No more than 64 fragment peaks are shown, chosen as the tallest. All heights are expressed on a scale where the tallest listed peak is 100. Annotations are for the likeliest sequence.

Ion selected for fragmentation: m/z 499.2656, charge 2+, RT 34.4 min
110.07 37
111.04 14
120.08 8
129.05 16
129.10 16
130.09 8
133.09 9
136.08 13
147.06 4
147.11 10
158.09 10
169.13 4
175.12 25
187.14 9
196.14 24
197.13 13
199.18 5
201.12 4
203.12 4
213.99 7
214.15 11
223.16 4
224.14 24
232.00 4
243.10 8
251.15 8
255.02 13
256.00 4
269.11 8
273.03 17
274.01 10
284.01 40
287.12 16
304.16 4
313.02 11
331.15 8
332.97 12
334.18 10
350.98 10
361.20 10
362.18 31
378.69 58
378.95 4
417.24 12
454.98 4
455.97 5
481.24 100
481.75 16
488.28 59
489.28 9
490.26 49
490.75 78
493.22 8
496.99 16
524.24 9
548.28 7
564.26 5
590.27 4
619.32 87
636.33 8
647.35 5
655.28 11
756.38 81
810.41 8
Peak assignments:
- y5+, 619.32
- y6+, 756.38
- precursor-NH3++, 490.75
- y4+, 488.28
- y6++, 378.69
- precursor-H2O++, 490.26
- imm(H), 110.07
- b3-NH3+, 362.18
- y1+, 175.12
- b2-H2O+, 224.14
- y3+, 417.24
- a2+, 214.15
- y1-NH3+, 158.09
- b3-H2O+, 361.20
- HM internal, 269.11
- LH internal, 251.15
- b4-NH3+, 493.22
- b5-NH3+, 564.26
- y2+, 304.16
- LH-CO internal, 223.16
Leading candidate: QLHMALER - very strong
Formula: C42H72N14O12S; Calculated mass: 996.5175 Da; Backbone bonds with an ion: 6 of 7; From protein: Coiled-coil domain-containing protein 106 (CCDC106, Q9BWC9); Location: 64-71; Measured neutral mass: 996.517 Da; Order not fixed by the main ion series: Q1-L2

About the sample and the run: The sample was prepared from Homo sapiens. Which fragmentation method? HCD.